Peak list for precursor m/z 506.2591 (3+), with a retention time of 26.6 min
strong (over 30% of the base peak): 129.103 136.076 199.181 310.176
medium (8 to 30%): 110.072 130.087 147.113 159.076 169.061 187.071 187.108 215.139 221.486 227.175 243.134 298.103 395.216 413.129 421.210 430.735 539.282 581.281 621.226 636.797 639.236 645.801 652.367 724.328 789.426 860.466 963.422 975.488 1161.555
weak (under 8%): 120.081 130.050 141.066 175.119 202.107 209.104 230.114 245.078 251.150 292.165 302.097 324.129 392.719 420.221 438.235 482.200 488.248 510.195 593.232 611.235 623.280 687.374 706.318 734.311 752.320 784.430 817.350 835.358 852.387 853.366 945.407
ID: LLEGEDAHLTQYK
Assignment confidence: near certain, 99%
Other contenders: n/a
Calculated mass: 1515.7569 Da; Cleavages seen: 10 of 12; Source protein: Keratin, type I cytoskeletal 17 (KRT17, Q04695); Taxon: Homo sapiens; Measured neutral mass: 1515.755 Da; Stretches of unproven order: G4-E5
Marked peaks: 110.072 is Imm-H, 129.103 is y(1)-18, 130.087 is y(1)-17, 136.076 is Imm-Y, 147.113 is y(1), 159.076 is int. EG-28, 169.061 is int. EG-18, 187.071 is int. EG, 199.181 is a(2), 209.104 is int. AH, 215.139 is int. LT, 227.175 is b(2), 230.114 is int. TQ, 243.134 is int. LE, 245.078 is int. ED, 251.150 is int. HL, 292.165 is y(2)-18, 302.097 is int. GED, 310.176 is y(2), 324.129 is int. DAH, 395.216 is y(6)^2, 421.210 is y(3)-17, 430.735 is y(7)^2, 438.235 is y(3), 488.248 is y(8)^2, 539.282 is y(4), 581.281 is y(10)^2, 636.797 is y(11)-18^2, 645.801 is y(11)^2, 652.367 is y(5), 789.426 is y(6), 860.466 is y(7), 975.488 is y(8), 1161.555 is y(10)

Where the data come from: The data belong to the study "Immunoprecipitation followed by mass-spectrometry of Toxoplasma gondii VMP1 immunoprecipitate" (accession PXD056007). Sampled organism(s): Toxoplasma gondii RH. The sample: strain: RH TIR1; material: tachyzoites grown in human foreskin fibroblasts; genotype: VMP1 auxin-inducible degron, HA-tagged; treatment: no auxin (IAA); time: 48 h post-infection; extract: anti-HA immunoprecipitate. enzyme=trypsin. The peptide ions were fragmented by HCD; the mass spectrometer was Q Exactive HF.